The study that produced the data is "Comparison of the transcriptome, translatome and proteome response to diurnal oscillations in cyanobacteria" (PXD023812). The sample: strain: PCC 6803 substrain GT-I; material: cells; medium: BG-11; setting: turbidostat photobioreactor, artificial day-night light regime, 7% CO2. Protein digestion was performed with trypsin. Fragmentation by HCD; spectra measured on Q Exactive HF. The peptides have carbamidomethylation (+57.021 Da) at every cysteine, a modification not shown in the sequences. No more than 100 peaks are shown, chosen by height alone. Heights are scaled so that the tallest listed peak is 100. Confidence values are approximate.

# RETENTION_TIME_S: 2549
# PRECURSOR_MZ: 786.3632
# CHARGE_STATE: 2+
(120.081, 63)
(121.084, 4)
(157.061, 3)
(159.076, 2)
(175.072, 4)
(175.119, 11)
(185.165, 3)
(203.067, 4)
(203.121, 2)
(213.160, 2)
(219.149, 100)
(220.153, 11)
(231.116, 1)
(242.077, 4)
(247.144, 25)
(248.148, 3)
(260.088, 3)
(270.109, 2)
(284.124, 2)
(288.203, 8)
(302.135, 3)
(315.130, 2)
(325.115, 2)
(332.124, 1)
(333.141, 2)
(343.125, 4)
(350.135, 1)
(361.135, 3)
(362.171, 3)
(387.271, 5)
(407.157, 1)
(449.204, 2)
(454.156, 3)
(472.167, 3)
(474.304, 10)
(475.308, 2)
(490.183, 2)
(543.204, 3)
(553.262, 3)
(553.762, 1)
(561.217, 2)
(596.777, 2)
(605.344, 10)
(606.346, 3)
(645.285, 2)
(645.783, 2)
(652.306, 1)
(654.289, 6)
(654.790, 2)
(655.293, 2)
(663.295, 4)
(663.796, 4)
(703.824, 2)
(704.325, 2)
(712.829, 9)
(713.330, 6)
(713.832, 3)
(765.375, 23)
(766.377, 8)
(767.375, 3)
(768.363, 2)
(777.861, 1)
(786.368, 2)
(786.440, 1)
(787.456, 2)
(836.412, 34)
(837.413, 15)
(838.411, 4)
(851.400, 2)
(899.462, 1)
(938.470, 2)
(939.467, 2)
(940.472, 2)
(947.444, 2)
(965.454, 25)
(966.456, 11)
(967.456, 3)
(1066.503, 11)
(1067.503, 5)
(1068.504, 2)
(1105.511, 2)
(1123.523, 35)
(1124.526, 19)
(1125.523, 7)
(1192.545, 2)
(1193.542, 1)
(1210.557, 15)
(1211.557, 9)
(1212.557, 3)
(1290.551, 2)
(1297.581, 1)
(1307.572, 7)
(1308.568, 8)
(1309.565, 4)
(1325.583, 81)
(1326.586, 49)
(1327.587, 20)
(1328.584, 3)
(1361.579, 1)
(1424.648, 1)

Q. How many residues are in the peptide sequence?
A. A total of 14 residues.

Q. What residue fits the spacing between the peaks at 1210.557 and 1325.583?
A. That is a gap of 115.026, so it matches asparagine (N) with deamidation (residue mass 115.027).

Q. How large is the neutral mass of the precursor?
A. 1570.712 Da, found by subtracting 1.00728 from the m/z and multiplying the difference by 2.

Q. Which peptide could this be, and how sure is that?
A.
1. FVN[Deamidated]SGTEACMSVLR, probability 99%

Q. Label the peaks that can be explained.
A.
- 120.081: F immonium
- 121.084: F immonium isotope
- 159.076: int. GT
- 175.072: int. N[Deamidated]S-CO
- 175.119: y1+
- 185.165: int. VL-CO
- 203.067: int. N[Deamidated]S
- 213.160: int. VL
- 219.149: a2+
- 220.153: a2+ isotope
- 242.077: int. N[Deamidated]SG-H2O
- 247.144: b2+
- 248.148: b2+ isotope
- 260.088: int. N[Deamidated]SG
- 284.124: int. VN[Deamidated]S-H2O
- 288.203: y2+
- 302.135: int. VN[Deamidated]S
- 361.135: int. N[Deamidated]SGT
- 362.171: b3+
- 387.271: y3+
- 449.204: b4+
- 474.304: y4+
- 475.308: y4+ isotope
- 553.262: y10-H2O++
- 553.762: y10-H2O++ isotope
- 596.777: y11-H2O++
- 605.344: y5+
- 606.346: y5+ isotope
- 654.289: y12-H2O++
- 654.790: y12-H2O++ isotope
- 655.293: y12-H2O++ 2nd isotope
- 663.295: y12++
- 663.796: y12++ isotope
- 703.824: y13-H2O++
- 704.325: y13-H2O++ isotope
- 712.829: y13++
- 713.330: y13++ isotope
- 713.832: y13++ 2nd isotope
- 765.375: y6+
- 766.377: y6+ isotope
- 767.375: y6+ 2nd isotope
- 786.368: precursor++
- 836.412: y7+
- 837.413: y7+ isotope
- 838.411: y7+ 2nd isotope
- 947.444: y8-H2O+
- 965.454: y8+
- 966.456: y8+ isotope
- 967.456: y8+ 2nd isotope
- 1066.503: y9+
- 1067.503: y9+ isotope
- 1068.504: y9+ 2nd isotope
- 1105.511: y10-H2O+
- 1123.523: y10+
- 1124.526: y10+ isotope
- 1125.523: y10+ 2nd isotope
- 1192.545: y11-H2O+
- 1193.542: y11-H2O+ isotope
- 1210.557: y11+
- 1211.557: y11+ isotope
- 1212.557: y11+ 2nd isotope
- 1307.572: y12-H2O+
- 1308.568: y12-NH3+
- 1309.565: y12-NH3+ isotope
- 1325.583: y12+
- 1326.586: y12+ isotope
- 1327.587: y12+ 2nd isotope
- 1328.584: y12+ 3rd isotope
- 1424.648: y13+

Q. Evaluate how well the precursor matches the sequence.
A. m/z calculated: 786.3633. Resulting error: -0.1 ppm.

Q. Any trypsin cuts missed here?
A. The peptide contains none.

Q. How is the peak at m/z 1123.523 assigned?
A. Identity of m/z 1123.523: y10+ - the last 10 residues (GTEACMSVLR), charge 1+.

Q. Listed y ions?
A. y1, y2, y3, y4, y5, y6, y7, y8, y9, y10, y11, y12 and y13.